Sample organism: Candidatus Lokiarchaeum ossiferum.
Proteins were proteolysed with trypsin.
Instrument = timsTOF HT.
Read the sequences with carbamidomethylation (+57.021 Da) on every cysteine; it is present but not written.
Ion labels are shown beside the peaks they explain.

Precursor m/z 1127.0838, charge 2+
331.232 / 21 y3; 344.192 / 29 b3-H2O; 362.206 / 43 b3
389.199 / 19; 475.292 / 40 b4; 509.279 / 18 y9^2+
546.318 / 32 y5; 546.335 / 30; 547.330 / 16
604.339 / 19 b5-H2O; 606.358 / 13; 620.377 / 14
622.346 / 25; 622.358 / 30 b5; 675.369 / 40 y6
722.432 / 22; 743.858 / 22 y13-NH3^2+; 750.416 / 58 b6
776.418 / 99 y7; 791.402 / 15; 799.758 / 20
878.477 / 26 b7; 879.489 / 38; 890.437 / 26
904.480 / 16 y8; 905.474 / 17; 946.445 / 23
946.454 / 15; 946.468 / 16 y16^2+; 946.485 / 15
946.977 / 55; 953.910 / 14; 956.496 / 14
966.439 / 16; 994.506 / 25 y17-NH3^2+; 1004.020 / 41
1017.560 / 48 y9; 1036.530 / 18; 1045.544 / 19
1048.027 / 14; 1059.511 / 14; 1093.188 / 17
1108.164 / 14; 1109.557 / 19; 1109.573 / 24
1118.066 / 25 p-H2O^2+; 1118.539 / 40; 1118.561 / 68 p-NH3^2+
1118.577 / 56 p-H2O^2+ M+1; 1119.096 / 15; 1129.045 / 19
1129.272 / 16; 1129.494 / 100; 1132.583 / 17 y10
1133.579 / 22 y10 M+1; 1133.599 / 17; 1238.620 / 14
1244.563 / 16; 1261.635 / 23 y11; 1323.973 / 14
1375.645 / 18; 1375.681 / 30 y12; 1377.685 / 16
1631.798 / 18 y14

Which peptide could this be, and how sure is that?
FTLLFQQNEDLQTENTALK, probability 0.99

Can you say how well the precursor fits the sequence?
m/z (calc) = 1127.0735; error = +9.1 ppm.

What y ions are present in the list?
y3, y5, y6, y7, y8, y9, y10, y11, y12, y14 and y16.

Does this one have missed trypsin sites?
No, none.

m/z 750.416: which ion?
It is b6 at m/z 750.416: the first 6 residues (FTLLFQ), charge 1+.